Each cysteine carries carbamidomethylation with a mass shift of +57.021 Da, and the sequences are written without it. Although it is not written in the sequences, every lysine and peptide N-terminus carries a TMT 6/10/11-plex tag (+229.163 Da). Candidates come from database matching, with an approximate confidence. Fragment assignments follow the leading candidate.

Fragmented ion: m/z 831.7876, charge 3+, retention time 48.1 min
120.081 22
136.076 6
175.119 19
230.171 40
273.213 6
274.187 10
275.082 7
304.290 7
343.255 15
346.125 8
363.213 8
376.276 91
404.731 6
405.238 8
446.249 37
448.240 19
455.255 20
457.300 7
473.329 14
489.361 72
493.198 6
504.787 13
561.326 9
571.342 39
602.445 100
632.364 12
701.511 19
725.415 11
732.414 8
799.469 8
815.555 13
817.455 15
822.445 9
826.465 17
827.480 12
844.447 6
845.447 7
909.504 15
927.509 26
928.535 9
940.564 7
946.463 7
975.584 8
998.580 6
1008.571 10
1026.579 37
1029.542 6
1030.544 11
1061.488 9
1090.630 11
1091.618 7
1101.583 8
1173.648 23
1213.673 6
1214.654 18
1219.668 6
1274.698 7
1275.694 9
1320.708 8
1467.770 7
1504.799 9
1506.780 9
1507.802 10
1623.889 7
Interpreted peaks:
ion	m/z
y1	376.276
y2	489.361
y3	602.445
y4	701.511
y5	815.555
y6	975.584
y8	1219.668
y9	1320.708
y10	1467.770
b1	343.255
b2	457.300
b3	571.342
b5	725.415
b6	826.465
b7	927.509
b8	1026.579
b9	1173.648
b10	1274.698
b7-18	909.504
b8-18	1008.571
a8	998.580
int(CN)	275.082
int(TED)	346.125
imm F	120.081
intact tag	230.171
b10 13C	1275.694
Ranked matches:
#1 LNNPGTTVFTEDCNVLLK (prob. 0.99)
Calculated mass: 2492.3351 Da
Error: +2.4 ppm
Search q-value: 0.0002
Source protein: DNA (cytosine-5)-methyltransferase 1 (Dnmt1, Q9Z330)
Position in protein: 1184-1201
Organism: Rattus norvegicus
Measured neutral mass: 2492.341 Da
Stretches of unproven order: P4-G5, E11-D12

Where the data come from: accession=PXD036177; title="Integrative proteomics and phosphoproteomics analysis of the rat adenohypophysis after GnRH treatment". Taxon: Rattus norvegicus. Sample details: material: adenohypophysis; multiplexed conditions: negative control and GnRH (gonadorelin) treated. enzyme=trypsin. Instrument = Q Exactive HF; fragmentation = HCD.